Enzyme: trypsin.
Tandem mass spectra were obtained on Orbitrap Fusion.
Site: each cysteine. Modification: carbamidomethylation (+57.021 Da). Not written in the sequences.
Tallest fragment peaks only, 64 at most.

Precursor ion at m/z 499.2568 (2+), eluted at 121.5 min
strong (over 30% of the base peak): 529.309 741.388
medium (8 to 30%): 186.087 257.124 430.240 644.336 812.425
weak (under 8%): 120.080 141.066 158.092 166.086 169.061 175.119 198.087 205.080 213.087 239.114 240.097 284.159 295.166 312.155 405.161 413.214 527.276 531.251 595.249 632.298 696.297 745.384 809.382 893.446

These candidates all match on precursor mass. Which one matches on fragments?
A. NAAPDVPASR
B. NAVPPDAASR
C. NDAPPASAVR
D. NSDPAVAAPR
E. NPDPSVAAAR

Pick A, NAAPDVPASR. Ion matches (b and y): 8 for A, 3 for B, 1 for C, 1 for D and 1 for E.

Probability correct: 0.99
Peak annotations:
y1 175.119
y4 430.240
y5 529.309
y6 644.336
y7 741.388
y8 812.425
b2 186.087
b3 257.124
y4-NH3 413.214
b2-NH3 169.061
b3-H2O 239.114
b3-NH3 240.097
a2 158.092
int. PD 213.087
int. PDV 312.155